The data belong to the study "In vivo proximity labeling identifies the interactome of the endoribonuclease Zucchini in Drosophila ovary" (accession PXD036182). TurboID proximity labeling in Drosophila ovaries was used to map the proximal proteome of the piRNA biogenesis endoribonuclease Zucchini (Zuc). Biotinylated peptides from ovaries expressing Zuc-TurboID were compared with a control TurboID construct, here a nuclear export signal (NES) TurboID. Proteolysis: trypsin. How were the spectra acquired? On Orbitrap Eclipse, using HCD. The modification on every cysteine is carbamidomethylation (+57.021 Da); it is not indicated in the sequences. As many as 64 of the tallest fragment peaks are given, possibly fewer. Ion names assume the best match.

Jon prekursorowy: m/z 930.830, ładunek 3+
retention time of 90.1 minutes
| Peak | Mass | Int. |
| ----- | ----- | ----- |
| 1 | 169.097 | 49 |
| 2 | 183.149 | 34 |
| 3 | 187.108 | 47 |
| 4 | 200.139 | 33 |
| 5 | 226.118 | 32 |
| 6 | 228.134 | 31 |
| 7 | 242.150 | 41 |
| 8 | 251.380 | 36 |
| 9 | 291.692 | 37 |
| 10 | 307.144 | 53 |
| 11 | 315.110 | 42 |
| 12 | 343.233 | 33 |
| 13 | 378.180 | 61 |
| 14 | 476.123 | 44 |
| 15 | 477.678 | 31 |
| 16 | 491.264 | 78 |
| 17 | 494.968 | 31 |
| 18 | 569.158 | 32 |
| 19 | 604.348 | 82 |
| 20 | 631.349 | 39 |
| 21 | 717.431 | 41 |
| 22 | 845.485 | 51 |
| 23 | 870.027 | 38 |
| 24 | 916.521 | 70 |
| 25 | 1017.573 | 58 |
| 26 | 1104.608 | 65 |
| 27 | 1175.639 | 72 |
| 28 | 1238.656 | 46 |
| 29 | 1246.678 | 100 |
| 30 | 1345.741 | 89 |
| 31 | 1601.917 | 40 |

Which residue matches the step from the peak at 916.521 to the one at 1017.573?
The two peaks differ by 101.052; this matches threonine (T), residue mass 101.048.

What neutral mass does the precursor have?
2789.468 Da, where the mass equals 3 times (m/z − 1.00728).

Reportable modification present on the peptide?
None to report.

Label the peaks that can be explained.
y12: 1246.68
y13: 1345.74
y5: 604.35
y4: 491.26
y11: 1175.64
y8: 916.52
y10: 1104.61
y3: 378.18
y9: 1017.57
y2: 307.14
y7: 845.49
y23(2+): 1238.66
y6: 717.43
internal QL: 242.15
y15: 1601.92
internal AK: 200.14
internal QV: 228.13

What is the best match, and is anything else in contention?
{"GVGTEEMLISTAKQVAASTAQLLIACK": 0.99}

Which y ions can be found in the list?
y2, y3, y4, y5, y6, y7, y8, y9, y10, y11, y12, y13, y15 and y23.